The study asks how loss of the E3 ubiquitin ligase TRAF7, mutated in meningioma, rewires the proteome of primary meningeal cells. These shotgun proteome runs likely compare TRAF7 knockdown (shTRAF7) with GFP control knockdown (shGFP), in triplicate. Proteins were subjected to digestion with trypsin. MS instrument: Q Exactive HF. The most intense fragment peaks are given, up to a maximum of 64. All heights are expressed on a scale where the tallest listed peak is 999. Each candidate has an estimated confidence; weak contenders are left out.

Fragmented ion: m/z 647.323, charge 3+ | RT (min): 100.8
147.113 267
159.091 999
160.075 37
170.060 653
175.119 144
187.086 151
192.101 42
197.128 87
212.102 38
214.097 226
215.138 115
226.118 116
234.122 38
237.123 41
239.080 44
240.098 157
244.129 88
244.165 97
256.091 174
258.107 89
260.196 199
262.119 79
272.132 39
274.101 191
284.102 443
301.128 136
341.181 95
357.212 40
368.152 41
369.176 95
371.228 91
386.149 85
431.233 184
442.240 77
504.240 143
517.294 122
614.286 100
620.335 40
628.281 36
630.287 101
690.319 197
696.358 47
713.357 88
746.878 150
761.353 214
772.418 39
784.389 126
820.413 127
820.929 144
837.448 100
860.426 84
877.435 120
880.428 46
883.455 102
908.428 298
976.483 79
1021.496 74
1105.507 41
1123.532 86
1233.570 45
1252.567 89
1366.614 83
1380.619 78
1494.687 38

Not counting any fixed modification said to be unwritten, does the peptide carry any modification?
None to report.

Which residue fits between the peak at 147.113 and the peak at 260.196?
For a gap of 113.083, the match is leucine or isoleucine (L/I), with residue mass 113.084.

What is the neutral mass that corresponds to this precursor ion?
Take the m/z, subtract 1.00728, multiply what remains by 3, and you get 1938.947 Da.

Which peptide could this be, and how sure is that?
WNFTTPRDEYIEQLK
Certainty: 99%

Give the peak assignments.
159.091 is imm W | 284.102 is b2-NH3 | 147.113 is y1 | 260.196 is y2 | 746.878 is y12(2+) | 301.128 is b2 | 820.413 is y13(2+) | 517.294 is y4 | 877.435 is y14(2+) | 371.228 is y3-NH3 | 696.358 is y11(2+)

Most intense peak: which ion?
That peak, m/z 159.091, is imm W: the immonium ion of tryptophan.

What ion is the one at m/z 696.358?
The peak at m/z 696.358 comes from y11(2+), that is, the last 11 residues (TPRDEYIEQLK), charge 2+.